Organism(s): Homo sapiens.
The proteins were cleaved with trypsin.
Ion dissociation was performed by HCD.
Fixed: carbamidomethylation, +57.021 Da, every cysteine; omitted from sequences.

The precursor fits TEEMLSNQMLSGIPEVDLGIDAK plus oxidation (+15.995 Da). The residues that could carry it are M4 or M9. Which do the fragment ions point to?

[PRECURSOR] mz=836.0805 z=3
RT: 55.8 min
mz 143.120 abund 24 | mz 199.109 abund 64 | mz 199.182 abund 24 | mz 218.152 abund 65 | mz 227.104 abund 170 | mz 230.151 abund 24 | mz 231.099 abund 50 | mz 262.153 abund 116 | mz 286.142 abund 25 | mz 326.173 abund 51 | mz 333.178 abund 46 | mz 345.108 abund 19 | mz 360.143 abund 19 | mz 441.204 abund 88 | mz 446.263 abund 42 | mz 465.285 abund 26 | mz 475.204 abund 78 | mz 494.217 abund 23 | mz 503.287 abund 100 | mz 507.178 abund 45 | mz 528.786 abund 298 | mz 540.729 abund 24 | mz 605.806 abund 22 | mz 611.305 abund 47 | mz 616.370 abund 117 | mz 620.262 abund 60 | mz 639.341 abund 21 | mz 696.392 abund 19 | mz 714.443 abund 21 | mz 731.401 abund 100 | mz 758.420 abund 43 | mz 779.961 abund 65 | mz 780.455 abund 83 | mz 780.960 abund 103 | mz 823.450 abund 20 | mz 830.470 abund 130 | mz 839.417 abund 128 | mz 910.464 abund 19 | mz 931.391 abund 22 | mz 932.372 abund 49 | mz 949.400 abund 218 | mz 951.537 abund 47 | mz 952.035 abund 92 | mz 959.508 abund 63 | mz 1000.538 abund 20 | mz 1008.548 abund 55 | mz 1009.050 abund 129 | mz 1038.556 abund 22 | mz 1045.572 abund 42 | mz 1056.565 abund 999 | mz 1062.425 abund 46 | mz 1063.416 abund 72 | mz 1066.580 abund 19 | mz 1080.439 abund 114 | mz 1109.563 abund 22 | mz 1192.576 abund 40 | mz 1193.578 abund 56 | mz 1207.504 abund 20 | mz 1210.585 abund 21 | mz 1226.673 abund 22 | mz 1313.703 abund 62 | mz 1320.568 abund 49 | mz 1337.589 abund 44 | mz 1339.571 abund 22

The modification must be on M4, not on M9, to fit b4 at 507.178, b5 at 620.262 and b8 at 949.400. The modification resides on M4; written in full, TEEM[Oxidation]LSNQMLSGIPEVDLGIDAK.

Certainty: confident, 99%
Explained peaks: 199.109 int PE-CO, 218.152 y2, 227.104 int PE, 231.099 b2, 286.142 int DLG, 326.173 int PEV, 333.178 y3, 360.143 b3, 441.204 int PEVD, 446.263 y4, 503.287 y5, 507.178 b4, 528.786 y10++, 611.305 int PEVDLG, 616.370 y6, 620.262 b5, 731.401 y7, 830.470 y8, 931.391 b8-H2O, 932.372 b8-NH3, 949.400 b8, 959.508 y9, 1000.538 y19++, 1038.556 y10-H2O, 1056.565 y10, 1062.425 b9-H2O, 1063.416 b9-NH3, 1080.439 b9, 1226.673 y12, 1313.703 y13, 1320.568 b12-NH3, 1337.589 b12